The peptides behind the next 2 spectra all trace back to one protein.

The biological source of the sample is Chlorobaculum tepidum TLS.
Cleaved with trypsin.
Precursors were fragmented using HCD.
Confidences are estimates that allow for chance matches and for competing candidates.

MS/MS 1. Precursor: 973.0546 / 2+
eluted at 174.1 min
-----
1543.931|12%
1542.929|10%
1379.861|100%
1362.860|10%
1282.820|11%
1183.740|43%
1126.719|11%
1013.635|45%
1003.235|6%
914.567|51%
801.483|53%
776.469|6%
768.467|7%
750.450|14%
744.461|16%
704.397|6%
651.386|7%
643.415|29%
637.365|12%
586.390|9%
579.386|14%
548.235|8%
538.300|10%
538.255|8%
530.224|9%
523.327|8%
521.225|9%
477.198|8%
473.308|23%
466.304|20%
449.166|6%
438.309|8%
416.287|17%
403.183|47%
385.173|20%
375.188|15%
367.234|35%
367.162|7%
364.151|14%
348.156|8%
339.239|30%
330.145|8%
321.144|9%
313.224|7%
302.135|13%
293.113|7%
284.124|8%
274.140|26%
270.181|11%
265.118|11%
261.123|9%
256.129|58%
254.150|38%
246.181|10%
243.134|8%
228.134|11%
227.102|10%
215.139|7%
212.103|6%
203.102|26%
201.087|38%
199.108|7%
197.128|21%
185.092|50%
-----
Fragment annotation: y(2) +VK at 246.181, y(4) +GL at 416.287, y(5) +G at 473.308, y(6) +L at 586.390, y(7) +G at 643.415, y(8) +T at 744.461, y(9) +G at 801.483, y(10) +L at 914.567, y(11) +V at 1013.635, y(12) +I at 1126.719, y(13) +G at 1183.740, y(14) +V at 1282.820, y(15) +P at 1379.861, y(16) +Y at 1542.929, b(2) +TT at 203.102, b(3) +A at 274.140, b(4) +E at 403.183, b(2)-H2O at 185.092, b(3)-H2O at 256.129, b(4)-H2O at 385.173, b(5)-H2O at 548.235, a(4) at 375.188, internal-PV at 197.128, internal-AE at 201.087, internal-GLG at 228.134, internal-PVG at 254.150, internal-YP at 261.123, internal-EY-CO at 265.118, internal-VGI at 270.181, internal-TAE-H2O at 284.124, internal-EY at 293.113, internal-TAE at 302.135, internal-AEY at 364.151, internal-PVGI at 367.234, internal-PVGIV at 466.304, internal-PVGIVL at 579.386, y(16) 13C at 1543.931
Call: TTAEYPVGIVLGTGLGGLVK
Certainty: firm

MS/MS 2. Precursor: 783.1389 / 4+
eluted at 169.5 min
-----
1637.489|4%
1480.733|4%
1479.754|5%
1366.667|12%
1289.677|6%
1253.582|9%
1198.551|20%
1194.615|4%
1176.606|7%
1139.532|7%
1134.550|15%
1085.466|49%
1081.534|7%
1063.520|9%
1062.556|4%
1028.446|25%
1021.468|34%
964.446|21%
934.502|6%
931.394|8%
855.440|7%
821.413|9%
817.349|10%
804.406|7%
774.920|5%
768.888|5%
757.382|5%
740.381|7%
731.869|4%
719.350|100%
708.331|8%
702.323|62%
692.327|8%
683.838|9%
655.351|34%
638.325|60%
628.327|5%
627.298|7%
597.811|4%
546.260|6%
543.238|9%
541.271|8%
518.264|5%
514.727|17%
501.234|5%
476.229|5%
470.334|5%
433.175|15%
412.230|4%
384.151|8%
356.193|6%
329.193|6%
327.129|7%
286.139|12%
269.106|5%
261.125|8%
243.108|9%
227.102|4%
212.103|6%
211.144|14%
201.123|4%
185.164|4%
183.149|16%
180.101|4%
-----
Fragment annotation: y(3) +GPR at 329.193, y(4) +M[+15.9949] at 476.229, y(6) +PE at 702.323, y(7) +D at 817.349, y(8) +N at 931.394, y(9) +P at 1028.446, y(9)(2+) at 514.727, y(10) +G at 1085.466, y(10)(2+) at 543.238, y(11) +I at 1198.551, b(3) +GDI at 286.139, b(4) +M[+15.9949] at 433.175, b(5) +L at 546.260, b(10) at 1139.532, b(11) +N at 1253.582, b(11)(2+) at 627.298, b(12) +L at 1366.667, b(12)(2+) at 683.838, b(13) +L at 1479.754, b(13)(2+) at 740.381, b(14)(2+) +G at 768.888, b(15)(2+) +A at 804.406, y(4)-CH4SO at 412.230, y(5)-CH4SO at 541.271, y(6)-CH4SO at 638.325, y(9)-CH4SO at 964.446, y(10)-CH4SO at 1021.468, y(11)-CH4SO at 1134.550, b(13)-NH3(2+) at 731.869, a(5) at 518.264, internal-GAN at 243.108, internal-PND at 327.129, internal-LGAN at 356.193, internal-GPND at 384.151
Call: GDIM[+15.9949]LIDDHINLLGANPLIGPNDPEM[+15.9949]GPR
Certainty: firm

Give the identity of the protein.
Purine nucleoside phosphorylase (deoD, Q8KBH2).

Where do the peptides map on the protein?
TTAEYPVGIVLGTGLGGLVK (19-38), GDIMLIDDHINLLGANPLIGPNDPEMGPR (125-153).

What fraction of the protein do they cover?
Sequence coverage is 18% (49 of 273 residues).